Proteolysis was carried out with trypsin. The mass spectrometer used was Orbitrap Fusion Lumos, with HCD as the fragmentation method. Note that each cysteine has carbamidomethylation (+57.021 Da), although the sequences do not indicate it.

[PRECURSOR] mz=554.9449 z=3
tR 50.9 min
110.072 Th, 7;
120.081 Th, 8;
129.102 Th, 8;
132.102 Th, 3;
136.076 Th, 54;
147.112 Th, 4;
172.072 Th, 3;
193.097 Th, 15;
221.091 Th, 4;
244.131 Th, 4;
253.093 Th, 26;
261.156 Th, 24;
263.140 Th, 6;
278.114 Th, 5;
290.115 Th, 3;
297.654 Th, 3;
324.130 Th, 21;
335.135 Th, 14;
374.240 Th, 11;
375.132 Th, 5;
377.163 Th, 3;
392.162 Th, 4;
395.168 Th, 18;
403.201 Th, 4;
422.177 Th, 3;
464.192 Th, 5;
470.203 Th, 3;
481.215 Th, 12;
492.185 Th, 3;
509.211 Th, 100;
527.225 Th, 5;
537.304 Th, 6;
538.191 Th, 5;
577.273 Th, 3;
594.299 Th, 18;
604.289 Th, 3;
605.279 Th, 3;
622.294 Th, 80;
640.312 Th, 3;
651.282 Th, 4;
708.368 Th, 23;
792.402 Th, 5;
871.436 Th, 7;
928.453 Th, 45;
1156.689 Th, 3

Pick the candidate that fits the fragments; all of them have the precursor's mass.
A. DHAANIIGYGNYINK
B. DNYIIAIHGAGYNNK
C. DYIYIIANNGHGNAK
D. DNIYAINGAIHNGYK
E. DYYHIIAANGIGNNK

The answer is DHAANIIGYGNYINK, option A. Matching b and y ions: 13 for A, 2 for B, 1 for C, 2 for D and 4 for E.

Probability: 99%
Fragment annotation:
110.072 imm(H)
129.102 y1-18
136.076 imm(Y)
147.112 y1
172.072 internal GN
193.097 internal GY-28
221.091 internal GY
244.131 y2-17
253.093 b2
261.156 y2
278.114 internal NY
324.130 b3
335.135 internal YGN
374.240 y3
395.168 b4
481.215 a5
492.185 b5-17
509.211 b5
537.304 y4
594.299 a6
604.289 b6-18
622.294 b6
708.368 y6
792.402 b8
871.436 y7
928.453 y8